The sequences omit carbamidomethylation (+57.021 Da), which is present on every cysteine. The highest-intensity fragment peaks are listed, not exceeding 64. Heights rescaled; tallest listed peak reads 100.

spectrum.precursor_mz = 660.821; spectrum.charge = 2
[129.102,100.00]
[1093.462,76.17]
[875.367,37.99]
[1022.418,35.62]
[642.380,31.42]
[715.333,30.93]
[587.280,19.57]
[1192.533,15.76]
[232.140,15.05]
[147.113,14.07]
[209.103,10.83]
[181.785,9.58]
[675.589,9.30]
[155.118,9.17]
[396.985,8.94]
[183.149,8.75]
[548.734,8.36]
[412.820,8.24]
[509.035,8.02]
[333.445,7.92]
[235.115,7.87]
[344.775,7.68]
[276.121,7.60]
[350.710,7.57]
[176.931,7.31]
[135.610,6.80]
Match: KVAFCGAPEEGR
Estimated probability: 99%
PTMs: only the fixed ones
Chemical formula: C56H89N17O18S
Bonds covered: 7 of 11
Peak identities:
[129.102,100.00] (?)
[1093.462,76.17] (y10)
[875.367,37.99] (y8)
[1022.418,35.62] (y9)
[642.380,31.42] (?)
[715.333,30.93] (y7)
[587.280,19.57] (y5)
[1192.533,15.76] (y11)
[232.140,15.05] (y2)
[147.113,14.07] (?)
[209.103,10.83] (?)
[181.785,9.58] (?)
[675.589,9.30] (?)
[155.118,9.17] (?)
[396.985,8.94] (?)
[183.149,8.75] (?)
[548.734,8.36] (?)
[412.820,8.24] (?)
[509.035,8.02] (?)
[333.445,7.92] (?)
[235.115,7.87] (?)
[344.775,7.68] (?)
[276.121,7.60] (?)
[350.710,7.57] (?)
[176.931,7.31] (?)
[135.610,6.80] (?)

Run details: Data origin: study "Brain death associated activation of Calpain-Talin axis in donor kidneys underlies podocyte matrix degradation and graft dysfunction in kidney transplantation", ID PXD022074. Species: Homo sapiens. Recorded for this sample: run type: fraction series; material: kidney cortex biopsy, pooled; fraction: gel slice 09. Proteins were subjected to digestion with trypsin. These spectra were measured on Q Exactive HF.